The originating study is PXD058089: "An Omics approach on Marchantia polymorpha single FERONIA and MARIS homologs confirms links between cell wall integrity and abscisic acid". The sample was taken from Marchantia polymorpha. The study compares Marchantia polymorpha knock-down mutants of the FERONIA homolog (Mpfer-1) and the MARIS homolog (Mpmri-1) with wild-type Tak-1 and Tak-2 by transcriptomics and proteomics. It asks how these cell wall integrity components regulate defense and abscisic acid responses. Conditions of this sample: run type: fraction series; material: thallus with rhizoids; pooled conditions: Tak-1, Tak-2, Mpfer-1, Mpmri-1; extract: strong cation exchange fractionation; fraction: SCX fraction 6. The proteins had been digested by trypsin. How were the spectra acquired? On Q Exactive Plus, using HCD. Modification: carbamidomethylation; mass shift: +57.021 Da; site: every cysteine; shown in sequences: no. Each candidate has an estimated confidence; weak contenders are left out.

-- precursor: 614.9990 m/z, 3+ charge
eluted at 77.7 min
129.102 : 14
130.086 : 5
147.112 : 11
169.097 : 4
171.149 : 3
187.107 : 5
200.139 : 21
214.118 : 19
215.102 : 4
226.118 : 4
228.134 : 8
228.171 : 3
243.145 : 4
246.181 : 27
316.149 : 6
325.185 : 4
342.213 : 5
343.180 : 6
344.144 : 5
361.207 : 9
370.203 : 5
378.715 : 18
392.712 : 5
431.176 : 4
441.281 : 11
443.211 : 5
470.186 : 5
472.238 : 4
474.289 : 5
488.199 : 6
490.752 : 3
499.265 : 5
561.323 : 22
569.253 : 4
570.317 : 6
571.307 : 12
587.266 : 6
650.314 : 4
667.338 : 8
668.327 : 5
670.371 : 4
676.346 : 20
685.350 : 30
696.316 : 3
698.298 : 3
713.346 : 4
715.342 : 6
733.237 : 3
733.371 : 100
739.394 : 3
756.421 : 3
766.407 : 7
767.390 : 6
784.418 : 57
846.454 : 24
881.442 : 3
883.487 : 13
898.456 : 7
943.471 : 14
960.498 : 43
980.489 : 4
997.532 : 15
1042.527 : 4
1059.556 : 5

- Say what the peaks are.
  y1-H2O: 129.10
y1-NH3: 130.09
y1: 147.11
internal DV-CO: 187.11
internal NL-CO: 200.14
b2: 214.12
internal DV: 215.10
internal NL: 228.13
y2-H2O: 228.17
internal NK: 243.15
y2: 246.18
internal DSL: 316.15
b3-NH3: 325.19
b3: 342.21
b6 2+: 343.18
internal VED: 344.14
y3: 361.21
b7 2+: 392.71
internal DSLD: 431.18
b4: 441.28
internal VEDV: 443.21
y9-NH3 2+: 472.24
y4: 474.29
b9-NH3 2+: 490.75
b9 2+: 499.27
y5: 561.32
y11-NH3 2+: 571.31
b6-H2O: 667.34
b6-NH3: 668.33
y6: 676.35
b6: 685.35
y7: 733.37
a7: 756.42
b7-H2O: 766.41
b7-NH3: 767.39
b7: 784.42
y8: 846.45
b8: 883.49
y9-NH3: 943.47
y9: 960.50
b9: 997.53
y10: 1059.56

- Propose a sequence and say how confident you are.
  VNKVEDVVNLGDSLDVK
Chance of being right: 99%
Competing matches: nothing close

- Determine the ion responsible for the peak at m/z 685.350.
  m/z 685.350 is labelled b6, which refers to the first 6 residues (VNKVED), charge 1+.

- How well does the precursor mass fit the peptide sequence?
  Referenced to the computed m/z of 614.9984, the error is +0.9 ppm.

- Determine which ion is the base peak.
  m/z 733.371 corresponds to y7, i.e. the last 7 residues (GDSLDVK), charge 1+.